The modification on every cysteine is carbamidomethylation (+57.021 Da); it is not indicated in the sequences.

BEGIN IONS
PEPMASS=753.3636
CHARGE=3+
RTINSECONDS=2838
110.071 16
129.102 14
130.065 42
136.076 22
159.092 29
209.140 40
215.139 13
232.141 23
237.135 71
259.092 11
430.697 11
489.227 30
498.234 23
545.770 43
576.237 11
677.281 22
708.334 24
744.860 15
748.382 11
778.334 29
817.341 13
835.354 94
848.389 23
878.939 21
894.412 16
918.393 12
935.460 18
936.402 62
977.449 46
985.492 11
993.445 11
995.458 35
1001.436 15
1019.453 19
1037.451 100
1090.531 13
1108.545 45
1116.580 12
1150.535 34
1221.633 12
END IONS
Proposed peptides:
* HVPSTDAWTLITTGTTNDDGR | 0.99
Mass error: +3.5 ppm; Share of listed intensity explained: 77%; Bond coverage: 12 of 20; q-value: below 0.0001; Order not shown by the fragments: H1-V2, P3-A7, N17-D19, G20-R21
Labelled peaks: 110.07 (imm(H)), 159.09 (imm(W)), 209.14 (a2), 215.14 (internal TL), 232.14 (y2), 237.14 (b2), 489.23 (b9-H2O²⁺), 498.23 (b9²⁺), 545.77 (b10-H2O²⁺), 576.24 (y5), 677.28 (y6), 708.33 (b7), 778.33 (y7), 817.34 (y8-H2O), 835.35 (y8), 894.41 (b8), 918.39 (y9-H2O), 936.40 (y9), 977.45 (b9-H2O), 995.46 (b9), 1037.45 (y10), 1090.53 (b10-H2O), 1108.55 (b10), 1150.54 (y11), 1221.63 (b11)

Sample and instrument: Derived from Scophthalmus maximus. Sample conditions: material: liver lipid droplets; time: 48 hours post-injection; treatment: PBS injection (control). The sample was digested using trypsin. Fragmentation was carried out by HCD, with Q Exactive HF as the instrument.